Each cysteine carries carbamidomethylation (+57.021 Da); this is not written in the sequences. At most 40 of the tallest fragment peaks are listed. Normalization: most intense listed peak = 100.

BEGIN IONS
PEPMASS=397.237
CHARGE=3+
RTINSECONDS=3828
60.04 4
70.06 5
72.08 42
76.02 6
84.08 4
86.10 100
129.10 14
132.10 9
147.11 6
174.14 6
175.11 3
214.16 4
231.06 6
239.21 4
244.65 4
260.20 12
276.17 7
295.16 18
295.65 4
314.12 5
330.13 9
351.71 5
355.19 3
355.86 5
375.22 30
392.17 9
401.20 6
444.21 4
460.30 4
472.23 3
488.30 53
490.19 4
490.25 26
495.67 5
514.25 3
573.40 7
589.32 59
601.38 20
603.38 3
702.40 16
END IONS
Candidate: RFALLVDDLK (secure)
Modified residues: none; Elemental formula: C55H92N14O15; Theoretical neutral mass: 1188.6867 Da; Intensity explained: 78%; Bonds covered: 6 of 9; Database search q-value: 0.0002; Source protein: Glutaredoxin-dependent peroxiredoxin (L484_001936, W9SEV0)
Explained peaks: 72.08 immonium V, 84.08 immonium K-NH3, 86.10 immonium L/I, 129.10 y1-H2O, 147.11 y1, 260.20 y2, 295.16 y5++, 330.13 int VDD, 351.71 y6++, 375.22 b3, 460.30 a4, 488.30 b4, 490.25 y4, 589.32 y5, 601.38 b5, 702.40 y6

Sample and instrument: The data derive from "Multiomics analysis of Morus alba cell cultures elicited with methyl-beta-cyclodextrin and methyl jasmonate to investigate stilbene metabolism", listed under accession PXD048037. The sample originates from Morus alba. Recorded for this sample: material: suspension culture cells; extract: total protein, phenol extraction, tryptic digest; time: 72 h. Protein cleavage by trypsin. Spectra were acquired by CID fragmentation; the instrument was 6550 iFunnel Q-TOF LC/MS.